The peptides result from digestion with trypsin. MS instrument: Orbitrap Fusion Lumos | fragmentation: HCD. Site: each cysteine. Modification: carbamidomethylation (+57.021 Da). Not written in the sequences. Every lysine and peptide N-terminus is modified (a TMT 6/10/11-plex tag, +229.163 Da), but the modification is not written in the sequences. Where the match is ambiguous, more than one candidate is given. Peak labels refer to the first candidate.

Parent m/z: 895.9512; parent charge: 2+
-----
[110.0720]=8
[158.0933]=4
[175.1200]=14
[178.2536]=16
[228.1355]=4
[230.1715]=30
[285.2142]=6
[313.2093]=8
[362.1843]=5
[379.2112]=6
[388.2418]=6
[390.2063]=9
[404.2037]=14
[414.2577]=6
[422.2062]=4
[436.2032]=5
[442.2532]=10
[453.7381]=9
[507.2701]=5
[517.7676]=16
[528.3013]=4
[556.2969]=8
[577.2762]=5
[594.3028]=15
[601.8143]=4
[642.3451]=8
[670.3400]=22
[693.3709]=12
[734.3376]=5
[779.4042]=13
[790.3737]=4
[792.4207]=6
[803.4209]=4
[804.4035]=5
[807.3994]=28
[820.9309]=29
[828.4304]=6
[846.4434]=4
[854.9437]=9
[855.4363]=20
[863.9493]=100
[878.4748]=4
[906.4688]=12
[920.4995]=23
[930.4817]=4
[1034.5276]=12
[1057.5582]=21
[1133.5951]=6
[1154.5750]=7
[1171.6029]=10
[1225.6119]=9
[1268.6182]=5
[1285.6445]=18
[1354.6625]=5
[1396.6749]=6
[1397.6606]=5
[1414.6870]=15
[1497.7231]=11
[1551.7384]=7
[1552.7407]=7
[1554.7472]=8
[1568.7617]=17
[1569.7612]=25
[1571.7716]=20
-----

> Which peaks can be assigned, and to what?
175.1200	y1 +R
379.2112	y3 +GF
507.2701	y4 +Q
594.3028	y5 +S
693.3709	y6 +V
920.4995	y8 +VQ
1057.5582	y9 +H
1171.6029	y10 +N
1285.6445	y11 +N
1414.6870	y12 +E
734.3376	b4
158.0933	y1-NH3
362.1843	y3-NH3
577.2762	y5-NH3
803.4209	y7-H2O
804.4035	y7-NH3
1154.5750	y10-NH3
1268.6182	y11-NH3
1396.6749	y12-H2O
1397.6606	y12-NH3
442.2532	b2-CH4SO
556.2969	b3-CH4SO
670.3400	b4-CH4SO
807.3994	b5-CH4SO
906.4688	b6-CH4SO
1034.5276	b7-CH4SO
1133.5951	b8-CH4SO
863.9493	precursor-CH4SO(2+)
110.0720	immonium H
230.1715	whole tag

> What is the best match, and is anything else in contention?
M[Oxidation]ENNHVQVSQGFR
Est. probability: 99%

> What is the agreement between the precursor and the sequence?
By calculation the m/z is 895.9439, which means an error of +8.1 ppm.

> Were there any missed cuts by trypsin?
No, none.

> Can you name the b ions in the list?
b4.

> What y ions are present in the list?
y1, y3, y4, y5, y6, y8, y9, y10, y11 and y12.